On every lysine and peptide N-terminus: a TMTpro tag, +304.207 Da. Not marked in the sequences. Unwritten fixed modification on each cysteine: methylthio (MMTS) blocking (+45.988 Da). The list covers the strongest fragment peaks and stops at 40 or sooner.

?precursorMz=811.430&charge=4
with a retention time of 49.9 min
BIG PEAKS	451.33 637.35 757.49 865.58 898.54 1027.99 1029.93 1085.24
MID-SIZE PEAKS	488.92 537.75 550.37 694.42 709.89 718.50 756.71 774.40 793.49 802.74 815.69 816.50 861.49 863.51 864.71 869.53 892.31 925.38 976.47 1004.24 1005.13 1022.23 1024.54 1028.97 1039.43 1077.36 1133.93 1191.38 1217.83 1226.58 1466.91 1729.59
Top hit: TCSKPSENEVPQQAIDSHSVK
Probability: 99%
Alternative assignments: -
Modified residues: only the fixed ones | Molecular formula: C119[13C]21H231N31[15N]6O45S2 | Theoretical neutral mass: 3241.6893 Da | Explained intensity: 62% | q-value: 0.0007 | Protein match: Transforming acidic coiled-coil-containing protein 1 (TACC1, O75410) | Location: 113-133 | Taxon: Homo sapiens
What each peak is: y1 451.33; y2 550.37; y3 637.35; y4 774.40; y5 861.49; y6 976.47; y6^2 488.92; y11^2 757.49; y17^2 1085.24; b4^2 537.75; b7^2 694.42; b10^2 865.58; b14^2 1077.36; b15^2 1133.93; b16^2 1191.38; b18^3 869.53; b19^3 898.54; y16-H2O^2 or y16-NH3^2 1027.99; b17-NH3^2 or b17-H2O^2 1226.58

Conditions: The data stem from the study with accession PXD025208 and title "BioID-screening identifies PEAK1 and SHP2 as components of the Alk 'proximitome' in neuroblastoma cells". Species sampled: Homo sapiens. Recorded for this sample: strain: neuroblastoma cell line expressing inducible ALK-BirA*; material: cells; extract: streptavidin pull-down of biotinylated proteins. Digestion of the proteins employed trypsin. Instrument used: Orbitrap Fusion Lumos. Fragmentation used: CID. MS2 resolution: low (0.5 m/z tolerance).